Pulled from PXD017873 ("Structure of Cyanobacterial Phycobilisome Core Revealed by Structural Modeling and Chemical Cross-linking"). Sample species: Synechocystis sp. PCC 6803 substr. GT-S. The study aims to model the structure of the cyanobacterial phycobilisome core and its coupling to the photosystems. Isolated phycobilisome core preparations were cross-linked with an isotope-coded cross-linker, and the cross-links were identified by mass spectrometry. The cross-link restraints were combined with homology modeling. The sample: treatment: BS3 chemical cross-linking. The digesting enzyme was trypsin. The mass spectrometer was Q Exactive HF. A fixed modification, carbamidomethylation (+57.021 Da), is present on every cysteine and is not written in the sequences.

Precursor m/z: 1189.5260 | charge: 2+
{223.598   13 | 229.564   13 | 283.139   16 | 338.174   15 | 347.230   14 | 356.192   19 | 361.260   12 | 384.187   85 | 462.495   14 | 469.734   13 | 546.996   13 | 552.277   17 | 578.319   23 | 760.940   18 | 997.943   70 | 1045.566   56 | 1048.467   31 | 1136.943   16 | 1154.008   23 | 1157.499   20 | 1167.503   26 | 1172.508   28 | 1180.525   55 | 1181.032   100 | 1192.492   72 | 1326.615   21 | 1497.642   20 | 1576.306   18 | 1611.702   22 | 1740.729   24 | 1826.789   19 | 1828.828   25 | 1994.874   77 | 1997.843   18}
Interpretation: APNTPASGANGDGSMS(+27.99)QTQSGSTVK
Conf.: long shot
Could also be: APNTPASGANGDGS(+27.99)MSQTQSGSTVK [long shot]; APNTPASGANGDGSMSQT(+27.99)QSGSTVK [long shot]
Too few site-determining ions to place the modification firmly.
Precursor neutral mass: 2377.037 Da
Peak labels for the first candidate:
1181.032 → parent-NH3++
384.187 → b4
1994.874 → y21
997.943 → y21++
1180.525 → parent-H2O++
1048.467 → y22++
578.319 → y6
1154.008 → y24++
1611.702 → y16
1497.642 → y15
1826.789 → y19
356.192 → a4
552.277 → b6
283.139 → b3
347.230 → y3